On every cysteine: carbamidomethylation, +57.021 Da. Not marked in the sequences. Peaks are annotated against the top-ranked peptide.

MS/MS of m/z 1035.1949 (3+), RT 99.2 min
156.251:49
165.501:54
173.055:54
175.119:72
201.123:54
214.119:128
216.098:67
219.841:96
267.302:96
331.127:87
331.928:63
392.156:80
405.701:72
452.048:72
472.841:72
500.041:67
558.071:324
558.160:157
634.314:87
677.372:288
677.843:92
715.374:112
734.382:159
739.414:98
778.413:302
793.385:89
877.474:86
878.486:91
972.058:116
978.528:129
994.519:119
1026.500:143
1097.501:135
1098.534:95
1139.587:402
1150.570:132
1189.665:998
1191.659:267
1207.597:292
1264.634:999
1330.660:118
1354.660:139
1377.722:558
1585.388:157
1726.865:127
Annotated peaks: {"173.06": "internal-GD", "175.12": "y1", "201.12": "internal-SL", "214.12": "b3", "216.10": "internal-TN", "677.37": "y6", "677.84": "b13²⁺", "734.38": "b14²⁺", "778.41": "y7", "978.53": "y9", "1026.50": "b10", "1098.53": "b22-NH3²⁺", "1139.59": "b11", "1150.57": "y11", "1207.60": "y12", "1264.63": "y13", "1354.66": "b13", "1377.72": "y14", "1726.87": "b16"}
Ranked matches: {"AAAYN(deam)LVQHGITNLCVIGGDGSLTGANIFR": "about even", "AAAYNLVQ(deam)HGITNLCVIGGDGSLTGANIFR": "less likely"}
Source protein: ATP-dependent 6-phosphofructokinase, liver type (PFKL, P17858)
Position in protein: 100-129
Protein's organism: Homo sapiens

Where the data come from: Sample: Homo sapiens. Conditions of this sample: strain: NB4; material: cells; medium: RPMI-1640; method: label-free nanoLC-MS/MS, Q Exactive, Top10 HCD. Proteolytic enzyme: trypsin. Fragmentation | HCD.